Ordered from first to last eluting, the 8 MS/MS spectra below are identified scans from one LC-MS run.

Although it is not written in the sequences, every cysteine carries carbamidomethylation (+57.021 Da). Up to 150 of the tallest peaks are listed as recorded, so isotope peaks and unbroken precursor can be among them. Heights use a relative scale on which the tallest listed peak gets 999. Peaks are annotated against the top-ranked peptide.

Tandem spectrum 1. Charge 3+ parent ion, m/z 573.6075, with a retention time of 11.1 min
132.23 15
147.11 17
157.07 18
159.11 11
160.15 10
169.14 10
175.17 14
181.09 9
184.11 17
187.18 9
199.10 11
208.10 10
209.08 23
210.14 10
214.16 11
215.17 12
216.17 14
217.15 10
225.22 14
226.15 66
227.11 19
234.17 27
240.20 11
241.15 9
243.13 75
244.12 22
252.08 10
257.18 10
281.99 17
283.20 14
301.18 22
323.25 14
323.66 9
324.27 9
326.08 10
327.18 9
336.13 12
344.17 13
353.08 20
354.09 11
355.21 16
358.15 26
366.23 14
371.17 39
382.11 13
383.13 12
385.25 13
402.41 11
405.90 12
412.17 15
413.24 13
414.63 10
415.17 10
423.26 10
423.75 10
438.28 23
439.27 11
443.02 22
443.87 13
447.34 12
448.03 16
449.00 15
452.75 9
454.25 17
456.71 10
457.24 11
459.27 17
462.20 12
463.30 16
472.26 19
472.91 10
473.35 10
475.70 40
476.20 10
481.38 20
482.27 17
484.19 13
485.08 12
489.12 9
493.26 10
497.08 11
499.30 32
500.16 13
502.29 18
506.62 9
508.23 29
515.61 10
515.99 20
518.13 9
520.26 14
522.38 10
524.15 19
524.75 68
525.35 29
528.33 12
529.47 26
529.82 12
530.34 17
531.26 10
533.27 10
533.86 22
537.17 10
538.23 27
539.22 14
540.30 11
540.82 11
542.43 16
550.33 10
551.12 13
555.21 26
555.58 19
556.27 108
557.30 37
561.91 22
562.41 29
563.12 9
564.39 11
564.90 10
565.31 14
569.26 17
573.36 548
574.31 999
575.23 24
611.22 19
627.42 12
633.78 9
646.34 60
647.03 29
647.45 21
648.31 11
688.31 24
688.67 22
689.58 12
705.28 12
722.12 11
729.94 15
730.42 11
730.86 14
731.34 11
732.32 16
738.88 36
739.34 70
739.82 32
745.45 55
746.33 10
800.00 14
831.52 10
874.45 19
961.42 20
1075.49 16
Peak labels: 147.11 = y1, 234.17 = y2, 371.17 = y3, 499.30 = y4, 646.34 = y5, 745.45 = y6, 874.45 = y7, 961.42 = y8, 481.38 = y8++, 1075.49 = y9, 688.31 = y12++, 739.34 = y13++, 243.13 = b2, 344.17 = b3, 423.26 = b8++, 226.15 = b2-NH3, 215.17 = a2, 500.16 = y4 isotope, 746.33 = y6 isotope
Top candidate: NQTGDKNSEVFQHSK
Assignment confidence: high
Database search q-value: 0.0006

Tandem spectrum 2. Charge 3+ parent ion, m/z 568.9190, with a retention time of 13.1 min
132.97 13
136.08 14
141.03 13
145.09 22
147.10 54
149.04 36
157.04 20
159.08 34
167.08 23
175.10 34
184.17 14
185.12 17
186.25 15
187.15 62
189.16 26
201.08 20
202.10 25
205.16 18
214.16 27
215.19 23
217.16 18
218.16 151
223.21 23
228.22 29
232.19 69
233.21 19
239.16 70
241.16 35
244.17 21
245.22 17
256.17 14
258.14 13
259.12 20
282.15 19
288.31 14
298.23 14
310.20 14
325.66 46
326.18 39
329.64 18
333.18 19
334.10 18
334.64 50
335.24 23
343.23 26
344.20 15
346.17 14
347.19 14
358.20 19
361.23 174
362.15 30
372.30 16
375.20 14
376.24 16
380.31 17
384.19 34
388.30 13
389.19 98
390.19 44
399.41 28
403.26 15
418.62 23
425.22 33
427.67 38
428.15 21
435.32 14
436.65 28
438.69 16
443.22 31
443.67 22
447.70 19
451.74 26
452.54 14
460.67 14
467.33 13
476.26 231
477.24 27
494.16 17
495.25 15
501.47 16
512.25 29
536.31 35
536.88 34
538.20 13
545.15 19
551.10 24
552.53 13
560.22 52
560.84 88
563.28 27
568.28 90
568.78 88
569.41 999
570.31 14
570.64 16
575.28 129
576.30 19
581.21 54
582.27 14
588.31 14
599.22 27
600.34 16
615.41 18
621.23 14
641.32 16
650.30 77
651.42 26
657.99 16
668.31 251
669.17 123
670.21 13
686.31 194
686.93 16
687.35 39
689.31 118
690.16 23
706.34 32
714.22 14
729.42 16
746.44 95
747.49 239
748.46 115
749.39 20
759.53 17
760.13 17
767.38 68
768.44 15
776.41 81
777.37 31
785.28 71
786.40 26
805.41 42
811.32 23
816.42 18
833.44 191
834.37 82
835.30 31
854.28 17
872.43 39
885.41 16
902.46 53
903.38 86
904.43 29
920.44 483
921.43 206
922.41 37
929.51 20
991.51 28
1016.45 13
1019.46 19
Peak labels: 232.19 = y2, 361.23 = y3, 476.26 = y4, 575.28 = y5, 689.31 = y6, 776.41 = y7, 833.44 = y8, 920.44 = y9, 239.16 = b2, 310.20 = b3, 425.22 = b4, 512.25 = b5, 599.22 = b6, 686.31 = b7, 785.28 = b8, 872.43 = b9, 929.51 = b10, 1016.45 = b11, 902.46 = y9-H2O, 903.38 = y9-NH3, 581.21 = b6-H2O, 668.31 = b7-H2O, 767.38 = b8-H2O, 282.15 = a3, 362.15 = y3 isotope, 477.24 = y4 isotope, 576.30 = y5 isotope, 582.27 = b6-H2O isotope, 669.17 = b7-H2O isotope, 690.16 = y6 isotope, 768.44 = b8-H2O isotope, 777.37 = y7 isotope, 786.40 = b8 isotope, 834.37 = y8 isotope, 904.43 = y9-NH3 isotope, 921.43 = y9 isotope
Top candidate: HTADSSSVSGSNVDEGR
Assignment confidence: high
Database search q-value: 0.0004; Source protein: Zinc finger and BTB domain-containing protein 24 (Zbtb24, Q80X44)

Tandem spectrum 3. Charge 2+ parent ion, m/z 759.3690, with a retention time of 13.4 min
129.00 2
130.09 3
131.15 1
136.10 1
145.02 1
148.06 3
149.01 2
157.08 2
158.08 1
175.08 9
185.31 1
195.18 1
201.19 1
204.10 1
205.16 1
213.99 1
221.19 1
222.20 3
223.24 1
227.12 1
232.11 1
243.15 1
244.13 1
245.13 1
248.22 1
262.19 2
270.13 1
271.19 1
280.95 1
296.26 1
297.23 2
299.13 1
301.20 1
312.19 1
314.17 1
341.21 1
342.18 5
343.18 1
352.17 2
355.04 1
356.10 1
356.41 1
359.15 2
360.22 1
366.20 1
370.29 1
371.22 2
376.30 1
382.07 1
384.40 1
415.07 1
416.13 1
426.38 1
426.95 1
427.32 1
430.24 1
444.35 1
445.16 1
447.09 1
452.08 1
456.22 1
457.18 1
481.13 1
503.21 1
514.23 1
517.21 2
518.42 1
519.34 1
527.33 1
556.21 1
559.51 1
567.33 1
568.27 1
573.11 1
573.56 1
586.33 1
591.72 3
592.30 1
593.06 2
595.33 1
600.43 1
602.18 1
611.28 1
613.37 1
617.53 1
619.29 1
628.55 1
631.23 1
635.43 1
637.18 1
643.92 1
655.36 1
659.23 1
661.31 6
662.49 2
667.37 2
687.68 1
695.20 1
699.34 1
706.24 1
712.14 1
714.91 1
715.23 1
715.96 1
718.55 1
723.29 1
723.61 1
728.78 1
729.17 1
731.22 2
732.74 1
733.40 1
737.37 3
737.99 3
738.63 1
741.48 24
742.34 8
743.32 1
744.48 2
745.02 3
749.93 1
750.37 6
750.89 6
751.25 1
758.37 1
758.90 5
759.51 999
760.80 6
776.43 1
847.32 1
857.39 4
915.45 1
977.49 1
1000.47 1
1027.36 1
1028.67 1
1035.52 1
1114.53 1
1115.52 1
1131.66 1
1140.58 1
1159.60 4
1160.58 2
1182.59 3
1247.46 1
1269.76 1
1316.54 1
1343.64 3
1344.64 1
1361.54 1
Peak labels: 175.08 = y1, 262.19 = y2, 359.15 = y3, 517.21 = y5, 661.31 = y7, 776.43 = y8, 145.02 = b2, 232.11 = b3, 857.39 = b9, 1159.60 = b13, 1343.64 = b15, 157.08 = y1-H2O, 244.13 = y2-H2O, 341.21 = y3-H2O, 342.18 = y3-NH3, 915.45 = y9-NH3, 1182.59 = y12-NH3, 213.99 = b3-H2O, 204.10 = a3, 750.37 = precursor-H2O++, 360.22 = y3 isotope, 662.49 = y7 isotope, 1160.58 = b13 isotope, 1344.64 = b15 isotope
Top candidate: SGSSPGLRDGSGTPSR
Assignment confidence: high
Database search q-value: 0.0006; Source protein: Serine/arginine repetitive matrix protein 2 (Srrm2, Q8BTI8)

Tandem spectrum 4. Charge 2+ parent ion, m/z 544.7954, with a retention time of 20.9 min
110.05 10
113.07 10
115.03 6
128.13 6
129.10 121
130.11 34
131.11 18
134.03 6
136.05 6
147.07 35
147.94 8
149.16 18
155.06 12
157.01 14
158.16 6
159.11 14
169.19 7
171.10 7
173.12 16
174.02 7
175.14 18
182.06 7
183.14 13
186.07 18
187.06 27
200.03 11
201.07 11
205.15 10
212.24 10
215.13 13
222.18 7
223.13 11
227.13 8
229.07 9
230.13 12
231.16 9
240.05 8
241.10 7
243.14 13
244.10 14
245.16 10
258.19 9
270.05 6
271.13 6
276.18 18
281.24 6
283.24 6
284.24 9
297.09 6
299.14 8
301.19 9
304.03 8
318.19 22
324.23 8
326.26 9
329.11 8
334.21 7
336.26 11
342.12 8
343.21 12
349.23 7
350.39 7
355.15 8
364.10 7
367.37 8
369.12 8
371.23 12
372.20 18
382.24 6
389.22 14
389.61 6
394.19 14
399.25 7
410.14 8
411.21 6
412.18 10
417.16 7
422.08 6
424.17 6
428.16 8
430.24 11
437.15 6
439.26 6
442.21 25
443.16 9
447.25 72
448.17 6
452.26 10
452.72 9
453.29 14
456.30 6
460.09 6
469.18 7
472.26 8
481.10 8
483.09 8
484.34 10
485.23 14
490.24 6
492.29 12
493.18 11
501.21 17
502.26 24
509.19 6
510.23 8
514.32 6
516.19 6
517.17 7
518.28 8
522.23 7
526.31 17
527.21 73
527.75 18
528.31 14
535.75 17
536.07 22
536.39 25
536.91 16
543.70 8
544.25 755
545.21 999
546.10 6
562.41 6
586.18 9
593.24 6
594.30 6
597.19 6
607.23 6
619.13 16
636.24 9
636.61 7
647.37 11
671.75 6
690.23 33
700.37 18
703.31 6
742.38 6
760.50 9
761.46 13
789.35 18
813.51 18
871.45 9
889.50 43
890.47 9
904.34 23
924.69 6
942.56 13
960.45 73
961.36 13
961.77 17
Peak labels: 147.07 = y1, 276.18 = y2, 389.22 = y3, 518.28 = y4, 647.37 = y5, 760.50 = y6, 889.50 = y7, 960.45 = y8, 200.03 = b2, 329.11 = b3, 442.21 = b4, 700.37 = b6, 813.51 = b7, 942.56 = b8, 129.10 = y1-H2O, 258.19 = y2-H2O, 371.23 = y3-H2O, 742.38 = y6-H2O, 871.45 = y7-H2O, 182.06 = b2-H2O, 183.14 = b2-NH3, 301.19 = a3, 536.07 = precursor-H2O++, 443.16 = b4 isotope, 890.47 = y7 isotope, 961.36 = y8 isotope
Top candidate: KAELEELEK
Assignment confidence: high
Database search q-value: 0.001

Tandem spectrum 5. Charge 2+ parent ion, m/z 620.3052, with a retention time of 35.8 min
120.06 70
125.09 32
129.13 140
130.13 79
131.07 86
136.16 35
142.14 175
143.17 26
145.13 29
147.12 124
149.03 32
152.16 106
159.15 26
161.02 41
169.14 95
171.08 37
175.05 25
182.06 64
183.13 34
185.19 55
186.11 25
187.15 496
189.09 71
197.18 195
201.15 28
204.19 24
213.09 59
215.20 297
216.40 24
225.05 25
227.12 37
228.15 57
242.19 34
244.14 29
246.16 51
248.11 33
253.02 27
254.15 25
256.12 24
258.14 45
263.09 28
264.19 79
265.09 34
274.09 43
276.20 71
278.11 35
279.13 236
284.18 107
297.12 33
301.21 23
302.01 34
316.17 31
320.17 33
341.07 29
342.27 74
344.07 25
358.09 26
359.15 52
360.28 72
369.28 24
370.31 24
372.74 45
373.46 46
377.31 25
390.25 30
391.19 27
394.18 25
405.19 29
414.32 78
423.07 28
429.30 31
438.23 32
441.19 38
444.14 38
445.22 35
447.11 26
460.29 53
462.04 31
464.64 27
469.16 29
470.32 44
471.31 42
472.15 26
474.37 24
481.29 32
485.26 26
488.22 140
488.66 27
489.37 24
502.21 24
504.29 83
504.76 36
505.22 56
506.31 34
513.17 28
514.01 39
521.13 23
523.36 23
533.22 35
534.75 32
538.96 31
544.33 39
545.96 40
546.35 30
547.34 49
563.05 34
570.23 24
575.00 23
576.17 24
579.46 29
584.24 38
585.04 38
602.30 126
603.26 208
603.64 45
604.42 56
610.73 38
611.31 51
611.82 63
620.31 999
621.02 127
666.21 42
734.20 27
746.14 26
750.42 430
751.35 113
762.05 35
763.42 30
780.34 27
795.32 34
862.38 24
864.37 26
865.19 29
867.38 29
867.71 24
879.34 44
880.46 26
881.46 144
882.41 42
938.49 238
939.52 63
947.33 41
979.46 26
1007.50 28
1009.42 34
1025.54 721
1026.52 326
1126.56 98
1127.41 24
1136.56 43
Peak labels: 147.12 = y1, 246.16 = y2, 360.28 = y3, 488.22 = y4, 603.26 = y5, 750.42 = y6, 881.46 = y7, 938.49 = y8, 1025.54 = y9, 1126.56 = y10, 215.20 = b2, 359.15 = b4, 129.13 = y1-H2O, 342.27 = y3-H2O, 1007.50 = y9-H2O, 504.29 = y9-H2O++, 197.18 = b2-H2O, 284.18 = b3-H2O, 862.38 = b8-H2O, 187.15 = a2, 120.06 = imm. F, 751.35 = y6 isotope, 882.41 = y7 isotope, 939.52 = y8 isotope, 1026.52 = y9 isotope, 1127.41 = y10 isotope
Top candidate: LTSGMFDQNVK
Assignment confidence: high
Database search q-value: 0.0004; Source protein: A-kinase anchor protein 17B (Akap17b, A2A3V1)

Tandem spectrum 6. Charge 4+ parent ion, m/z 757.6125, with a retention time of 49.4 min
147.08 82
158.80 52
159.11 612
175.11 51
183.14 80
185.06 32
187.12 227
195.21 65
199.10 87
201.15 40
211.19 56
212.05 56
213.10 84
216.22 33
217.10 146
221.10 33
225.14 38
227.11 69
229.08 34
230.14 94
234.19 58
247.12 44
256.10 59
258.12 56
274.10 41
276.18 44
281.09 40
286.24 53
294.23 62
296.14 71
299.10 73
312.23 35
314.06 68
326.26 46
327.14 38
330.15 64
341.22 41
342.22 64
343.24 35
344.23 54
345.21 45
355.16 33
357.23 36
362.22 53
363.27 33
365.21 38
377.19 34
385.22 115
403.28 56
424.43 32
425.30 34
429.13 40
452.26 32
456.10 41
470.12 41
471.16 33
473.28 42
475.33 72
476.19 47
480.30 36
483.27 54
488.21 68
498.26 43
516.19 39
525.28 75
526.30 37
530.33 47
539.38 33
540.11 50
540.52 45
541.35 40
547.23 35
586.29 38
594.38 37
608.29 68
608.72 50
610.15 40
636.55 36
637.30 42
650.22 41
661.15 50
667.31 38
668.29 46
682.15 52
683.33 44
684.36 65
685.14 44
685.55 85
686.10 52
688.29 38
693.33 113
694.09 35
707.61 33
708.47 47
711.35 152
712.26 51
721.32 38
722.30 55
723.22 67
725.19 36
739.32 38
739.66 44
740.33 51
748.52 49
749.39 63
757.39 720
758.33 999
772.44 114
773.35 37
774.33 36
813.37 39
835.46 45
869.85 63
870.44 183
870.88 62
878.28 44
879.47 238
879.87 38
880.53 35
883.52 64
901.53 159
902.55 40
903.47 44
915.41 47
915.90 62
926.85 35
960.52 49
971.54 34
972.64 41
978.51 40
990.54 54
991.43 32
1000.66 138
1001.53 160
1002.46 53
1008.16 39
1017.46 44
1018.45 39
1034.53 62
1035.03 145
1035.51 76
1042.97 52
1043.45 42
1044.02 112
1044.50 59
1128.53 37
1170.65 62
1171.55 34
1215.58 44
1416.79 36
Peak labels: 147.08 = y1, 234.19 = y2, 362.22 = y3, 475.33 = y4, 685.55 = y6, 772.44 = y7, 901.53 = y8, 1000.66 = y9, 195.21 = b2, 296.14 = b3, 525.28 = b5, 711.35 = b6, 217.10 = y2-NH3, 344.23 = y3-H2O, 883.52 = y8-H2O, 693.33 = b6-H2O, 159.11 = imm. W, 712.26 = b6 isotope, 773.35 = y7 isotope, 902.55 = y8 isotope
Top candidate: GHTQTWPDTSSPEVM[Oxidation]QTQVESPLLQSK
Assignment confidence: high
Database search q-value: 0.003; Source protein: Serine/arginine repetitive matrix protein 2 (Srrm2, Q8BTI8)

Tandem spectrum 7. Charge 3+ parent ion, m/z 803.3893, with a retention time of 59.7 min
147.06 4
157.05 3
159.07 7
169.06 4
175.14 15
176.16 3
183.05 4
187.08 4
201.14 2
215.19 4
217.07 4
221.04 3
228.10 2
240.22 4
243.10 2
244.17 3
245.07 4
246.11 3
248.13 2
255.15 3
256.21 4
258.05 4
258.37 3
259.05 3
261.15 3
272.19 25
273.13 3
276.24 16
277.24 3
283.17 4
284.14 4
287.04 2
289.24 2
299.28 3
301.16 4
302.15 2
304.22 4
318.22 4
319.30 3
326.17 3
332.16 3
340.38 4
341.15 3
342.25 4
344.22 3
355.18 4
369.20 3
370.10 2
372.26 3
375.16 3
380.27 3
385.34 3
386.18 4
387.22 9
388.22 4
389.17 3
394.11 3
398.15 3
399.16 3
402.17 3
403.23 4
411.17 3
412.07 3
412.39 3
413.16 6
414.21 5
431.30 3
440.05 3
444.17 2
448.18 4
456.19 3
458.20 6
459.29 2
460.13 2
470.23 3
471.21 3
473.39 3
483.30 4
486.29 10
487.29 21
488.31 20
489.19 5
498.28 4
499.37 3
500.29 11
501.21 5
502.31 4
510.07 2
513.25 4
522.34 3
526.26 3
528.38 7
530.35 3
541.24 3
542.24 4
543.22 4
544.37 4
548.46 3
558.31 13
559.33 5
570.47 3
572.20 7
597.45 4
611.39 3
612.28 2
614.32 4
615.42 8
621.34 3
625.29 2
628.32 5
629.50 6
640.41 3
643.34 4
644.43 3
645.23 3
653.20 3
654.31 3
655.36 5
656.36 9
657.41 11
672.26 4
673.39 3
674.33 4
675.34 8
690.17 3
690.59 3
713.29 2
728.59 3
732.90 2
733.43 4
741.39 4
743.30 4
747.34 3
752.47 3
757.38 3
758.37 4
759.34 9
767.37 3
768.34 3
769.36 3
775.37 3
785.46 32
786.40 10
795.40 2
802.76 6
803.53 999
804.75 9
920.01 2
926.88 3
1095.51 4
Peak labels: 175.14 = y1, 272.19 = y2, 387.22 = y3, 628.32 = y5, 741.39 = y6, 1095.51 = y9, 920.01 = y15++, 456.19 = b5, 570.47 = b6, 657.41 = b12++, 159.07 = imm. W
Top candidate: LAPSSNWPM[Oxidation]SPEPQEILQDPR
Assignment confidence: fairly high
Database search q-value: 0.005; Source protein: Zinc finger and SCAN domain-containing protein 10 (Zscan10, Q3URR7)

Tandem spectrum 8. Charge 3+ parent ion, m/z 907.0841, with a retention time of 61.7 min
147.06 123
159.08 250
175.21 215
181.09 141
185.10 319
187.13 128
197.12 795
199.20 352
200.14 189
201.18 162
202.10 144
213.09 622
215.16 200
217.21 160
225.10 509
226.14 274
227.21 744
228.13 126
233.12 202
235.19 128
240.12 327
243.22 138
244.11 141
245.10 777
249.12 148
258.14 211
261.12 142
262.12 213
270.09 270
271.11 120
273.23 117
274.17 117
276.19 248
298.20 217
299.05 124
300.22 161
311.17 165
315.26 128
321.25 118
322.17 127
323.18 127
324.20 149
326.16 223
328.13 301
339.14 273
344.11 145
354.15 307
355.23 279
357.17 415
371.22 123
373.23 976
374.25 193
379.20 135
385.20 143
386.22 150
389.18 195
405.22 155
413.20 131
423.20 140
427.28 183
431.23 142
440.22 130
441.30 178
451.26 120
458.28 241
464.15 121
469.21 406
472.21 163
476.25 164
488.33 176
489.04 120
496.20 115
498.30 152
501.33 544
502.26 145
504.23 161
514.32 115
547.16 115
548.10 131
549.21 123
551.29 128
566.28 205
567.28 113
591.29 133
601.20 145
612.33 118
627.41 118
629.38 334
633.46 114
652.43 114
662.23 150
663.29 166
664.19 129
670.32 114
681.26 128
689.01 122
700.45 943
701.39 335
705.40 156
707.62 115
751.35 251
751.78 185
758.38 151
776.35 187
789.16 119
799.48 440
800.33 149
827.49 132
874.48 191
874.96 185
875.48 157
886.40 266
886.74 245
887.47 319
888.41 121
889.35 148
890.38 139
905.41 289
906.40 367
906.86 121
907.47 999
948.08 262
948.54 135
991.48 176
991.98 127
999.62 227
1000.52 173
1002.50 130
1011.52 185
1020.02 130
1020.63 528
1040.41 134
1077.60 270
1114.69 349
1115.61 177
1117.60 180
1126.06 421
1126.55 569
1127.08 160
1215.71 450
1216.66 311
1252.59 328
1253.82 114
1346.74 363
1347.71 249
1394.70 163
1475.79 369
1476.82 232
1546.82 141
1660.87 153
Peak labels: 147.06 = y1, 276.19 = y2, 373.23 = y3, 501.33 = y4, 629.38 = y5, 700.45 = y6, 799.48 = y7, 886.40 = y8, 999.62 = y9, 1114.69 = y10, 1215.71 = y11, 1346.74 = y12, 1475.79 = y13, 1546.82 = y14, 1660.87 = y15, 874.48 = y16++, 948.08 = y17++, 991.48 = y18++, 1020.02 = y19++, 1077.60 = y20++, 1126.06 = y21++, 225.10 = b2, 354.15 = b3, 469.21 = b4, 566.28 = b5, 681.26 = b6, 258.14 = y2-H2O, 612.33 = y5-NH3, 663.29 = b6-H2O, 197.12 = a2, 326.16 = a3, 374.25 = y3 isotope, 502.26 = y4 isotope, 701.39 = y6 isotope, 800.33 = y7 isotope, 1000.52 = y9 isotope, 1115.61 = y10 isotope, 1216.66 = y11 isotope, 1347.71 = y12 isotope, 1476.82 = y13 isotope
Top candidate: [Gln->pyro-Glu]-QLEDPDGSFSNAEMTDLSVAQKPEK
Assignment confidence: high
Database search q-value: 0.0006; Source protein: Zinc finger CCCH domain-containing protein 14 (Zc3h14, Q8BJ05)

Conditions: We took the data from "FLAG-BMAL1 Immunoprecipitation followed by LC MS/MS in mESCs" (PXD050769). The biological source of the sample is Mus musculus. Experimental condition: strain: embryonic stem cells; material: nuclear extract; genotype: FLAG-BMAL1 expressing; treatment: anti-FLAG immunoprecipitation; extract: anti-FLAG pull-down, on-bead tryptic digest. The proteins underwent trypsin digestion. MS2 spectra: HCD, acquired on LTQ Orbitrap. MS2 resolution: low (0.5 m/z tolerance).